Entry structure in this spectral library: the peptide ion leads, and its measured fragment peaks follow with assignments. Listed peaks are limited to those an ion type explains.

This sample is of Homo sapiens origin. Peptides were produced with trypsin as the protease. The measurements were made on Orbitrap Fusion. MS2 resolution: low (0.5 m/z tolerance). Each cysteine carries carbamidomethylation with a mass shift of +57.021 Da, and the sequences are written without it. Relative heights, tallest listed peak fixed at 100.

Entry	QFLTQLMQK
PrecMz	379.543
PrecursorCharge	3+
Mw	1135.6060
mass 129.17 | h 100 | ann y1-H2O; mass 147.16 | h 27 | ann y1; mass 245.78 | h 13 | ann b4++; mass 258.16 | h 35 | ann b2-H2O or y2-NH3; mass 276.19 | h 15 | ann b2;
mass 371.28 | h 6 | ann b3-H2O; mass 473.27 | h 6 | ann b4-NH3; mass 490.36 | h 32 | ann b4; mass 491.31 | h 11 | ann b4 13C
Assignment confidence: secure

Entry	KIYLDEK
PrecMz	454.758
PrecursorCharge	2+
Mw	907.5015
mass 129.20 | h 100 | ann y1-H2O; mass 136.03 | h 12 | ann imm Y; mass 147.14 | h 29 | ann y1; mass 242.23 | h 8 | ann b2; mass 258.15 | h 49 | ann y2-H2O;
mass 276.17 | h 37 | ann y2; mass 391.24 | h 20 | ann y3; mass 405.29 | h 6 | ann b3; mass 504.23 | h 13 | ann y4; mass 633.49 | h 13 | ann b5;
mass 667.43 | h 21 | ann y5; mass 668.38 | h 9 | ann y5 13C; mass 780.55 | h 11 | ann y6
Assignment confidence: secure

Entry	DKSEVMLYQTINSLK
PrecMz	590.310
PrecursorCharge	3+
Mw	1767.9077
mass 136.11 | h 100 | ann imm Y; mass 147.13 | h 12 | ann y1; mass 226.10 | h 10 | ann b2-H2O; mass 244.15 | h 15 | ann b2; mass 347.38 | h 11 | ann y3;
mass 461.20 | h 20 | ann y4; mass 559.19 | h 22 | ann b5; mass 560.27 | h 8 | ann b5 13C; mass 574.23 | h 19 | ann y5; mass 675.50 | h 47 | ann y6;
mass 676.42 | h 20 | ann y6 13C; mass 690.31 | h 26 | ann b6; mass 803.48 | h 53 | ann y7 or b7; mass 966.66 | h 14 | ann y8 or b8
Assignment confidence: secure